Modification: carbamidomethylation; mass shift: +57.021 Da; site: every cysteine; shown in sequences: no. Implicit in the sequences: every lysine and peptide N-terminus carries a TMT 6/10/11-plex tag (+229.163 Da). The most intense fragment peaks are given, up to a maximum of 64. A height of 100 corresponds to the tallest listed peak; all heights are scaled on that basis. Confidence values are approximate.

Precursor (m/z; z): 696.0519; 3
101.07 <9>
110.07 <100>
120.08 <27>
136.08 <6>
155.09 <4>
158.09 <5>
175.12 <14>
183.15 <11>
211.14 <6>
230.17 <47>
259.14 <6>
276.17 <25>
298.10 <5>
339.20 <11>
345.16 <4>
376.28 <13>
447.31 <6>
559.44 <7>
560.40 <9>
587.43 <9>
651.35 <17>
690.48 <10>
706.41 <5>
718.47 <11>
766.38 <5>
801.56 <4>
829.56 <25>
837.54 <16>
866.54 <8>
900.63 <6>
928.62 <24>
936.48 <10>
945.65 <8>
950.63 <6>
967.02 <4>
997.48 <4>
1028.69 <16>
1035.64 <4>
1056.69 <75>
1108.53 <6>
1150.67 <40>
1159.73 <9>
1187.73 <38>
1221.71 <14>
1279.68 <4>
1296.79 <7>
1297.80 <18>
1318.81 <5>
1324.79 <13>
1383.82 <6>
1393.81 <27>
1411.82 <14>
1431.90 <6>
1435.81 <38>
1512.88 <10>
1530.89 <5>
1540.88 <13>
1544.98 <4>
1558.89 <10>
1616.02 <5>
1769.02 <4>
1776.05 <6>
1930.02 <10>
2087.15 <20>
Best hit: KMFLGDAVDVFETR
Reliability: confident, 99%
Not ruled out: none close
Modified residues: only the fixed ones | Molecular formula: C89[13C]8H154N20[15N]2O26S | Theoretical neutral mass: 2085.1334 Da | Precursor error: +0.2 ppm | Bond coverage: 10 of 13 | Protein match: Nucleoporin p58/p45 (NUP58, Q9BVL2) | Location: 422-435 | Measured neutral mass: 2085.134 Da
What each peak is:
101.07 <9> unassigned
110.07 <100> unassigned
120.08 <27> Imm-F
136.08 <6> unassigned
155.09 <4> unassigned
158.09 <5> y(1)-NH3
175.12 <14> y(1)
183.15 <11> unassigned
211.14 <6> unassigned
230.17 <47> cleaved tag
259.14 <6> y(2)-NH3
276.17 <25> y(2)
298.10 <5> unassigned
339.20 <11> unassigned
345.16 <4> unassigned
376.28 <13> unassigned
447.31 <6> unassigned
559.44 <7> a(1)
560.40 <9> unassigned
587.43 <9> b(1)
651.35 <17> y(5)
690.48 <10> a(2)
706.41 <5> unassigned
718.47 <11> b(2)
766.38 <5> y(6)
801.56 <4> unassigned
829.56 <25> unassigned
837.54 <16> a(3)
866.54 <8> unassigned
900.63 <6> unassigned
928.62 <24> unassigned
936.48 <10> y(8)
945.65 <8> unassigned
950.63 <6> unassigned
967.02 <4> unassigned
997.48 <4> unassigned
1028.69 <16> unassigned
1035.64 <4> b(5)
1056.69 <75> unassigned
1108.53 <6> y(10)
1150.67 <40> b(6)
1159.73 <9> unassigned
1187.73 <38> unassigned
1221.71 <14> b(7)
1279.68 <4> unassigned
1296.79 <7> unassigned
1297.80 <18> unassigned
1318.81 <5> unassigned
1324.79 <13> unassigned
1383.82 <6> unassigned
1393.81 <27> unassigned
1411.82 <14> unassigned
1431.90 <6> unassigned
1435.81 <38> b(9)
1512.88 <10> unassigned
1530.89 <5> unassigned
1540.88 <13> unassigned
1544.98 <4> unassigned
1558.89 <10> unassigned
1616.02 <5> unassigned
1769.02 <4> unassigned
1776.05 <6> unassigned
1930.02 <10> unassigned
2087.15 <20> unassigned

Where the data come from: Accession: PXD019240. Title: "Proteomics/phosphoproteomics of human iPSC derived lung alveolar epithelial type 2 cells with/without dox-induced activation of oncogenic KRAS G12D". The biological material was derived from Homo sapiens. Sample details: strain: iPSC line with NKX2-1 GFP and SFTPC tdTomato reporters; material: iPSC-derived alveolar epithelial type 2 cells; genotype: doxycycline-inducible KRAS G12D in AAVS1; extract: whole proteome; tmt mix: doxycycline vs vehicle. The proteins had been digested by trypsin. Instrument | Q Exactive HF-X. Multiply charged fragments may be listed at their singly charged m/z, since the data were charge-deconvoluted.